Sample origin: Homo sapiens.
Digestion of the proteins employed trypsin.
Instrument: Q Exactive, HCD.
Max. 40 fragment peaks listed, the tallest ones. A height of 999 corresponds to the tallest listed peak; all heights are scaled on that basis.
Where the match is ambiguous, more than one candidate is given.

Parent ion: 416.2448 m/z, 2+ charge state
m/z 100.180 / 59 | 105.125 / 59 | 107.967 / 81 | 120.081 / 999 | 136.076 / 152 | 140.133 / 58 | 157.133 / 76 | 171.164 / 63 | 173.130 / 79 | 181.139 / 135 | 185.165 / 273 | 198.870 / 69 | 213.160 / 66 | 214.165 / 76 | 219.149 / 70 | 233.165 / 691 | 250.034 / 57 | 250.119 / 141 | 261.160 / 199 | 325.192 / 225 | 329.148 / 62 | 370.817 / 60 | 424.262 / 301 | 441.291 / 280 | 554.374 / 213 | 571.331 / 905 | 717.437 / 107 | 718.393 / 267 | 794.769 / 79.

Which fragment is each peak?
imm(F) (120.081) | y1 (181.139) | a2 (233.165) | b2 (261.160) | y3 (325.192) | y4 (424.262) | y5 (571.331) | y6 (718.393)

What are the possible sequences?
LFFVGSR(+6.02)
How sure: 0.99
Lower-ranked matches: -

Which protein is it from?
Large neutral amino acids transporter small subunit 1 (SLC7A5, Q01650), residues 349 to 355 (shared; other genes: 2).

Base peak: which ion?
m/z 120.081 is due to imm(F), that is, the immonium ion of phenylalanine.

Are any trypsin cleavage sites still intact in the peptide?
The peptide contains none.

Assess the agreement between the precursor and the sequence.
The error is +0.5 ppm relative to the theoretical m/z of 416.2446.